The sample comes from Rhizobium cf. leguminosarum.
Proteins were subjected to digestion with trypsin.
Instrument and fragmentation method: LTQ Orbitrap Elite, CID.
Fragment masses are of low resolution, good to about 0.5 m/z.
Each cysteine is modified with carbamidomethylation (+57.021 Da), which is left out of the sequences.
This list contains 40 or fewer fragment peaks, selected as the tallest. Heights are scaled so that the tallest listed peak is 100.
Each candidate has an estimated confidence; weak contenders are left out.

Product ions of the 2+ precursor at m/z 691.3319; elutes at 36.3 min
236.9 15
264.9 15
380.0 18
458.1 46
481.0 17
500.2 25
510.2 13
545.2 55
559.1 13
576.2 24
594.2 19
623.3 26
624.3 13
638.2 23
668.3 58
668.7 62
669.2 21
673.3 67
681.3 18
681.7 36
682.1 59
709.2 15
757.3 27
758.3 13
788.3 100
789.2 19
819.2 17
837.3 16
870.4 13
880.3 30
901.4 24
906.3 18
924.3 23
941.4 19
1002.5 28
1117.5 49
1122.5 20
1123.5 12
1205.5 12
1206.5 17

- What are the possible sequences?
  TYDTLDQSPVSR 99%

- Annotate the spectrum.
  a2	236.9
b2	264.9
b3	380.0
y4	458.1
b4	481.0
y5	545.2
y10^2	559.1
b5-H2O	576.2
b5	594.2
y6	673.3
precursor-H2O^2	682.1
b6	709.2
y7	788.3
y7 isotope	789.2
b7-H2O	819.2
b7	837.3
y8	901.4
b8-H2O	906.3
b8	924.3
y9	1002.5
y10	1117.5

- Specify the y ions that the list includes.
  y4, y5, y6, y7, y8, y9 and y10.

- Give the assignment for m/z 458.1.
  m/z 458.1 corresponds to y4, i.e. the last 4 residues (PVSR), charge 1+.

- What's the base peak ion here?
  The peak at m/z 788.3 comes from y7, that is, the last 7 residues (DQSPVSR), charge 1+.

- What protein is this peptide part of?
  Signal peptidase I (GGI64_001180, A0A7Z0IWX6, Rhizobium leguminosarum), residues 160 to 171; number of other genes with the same peptide: 4.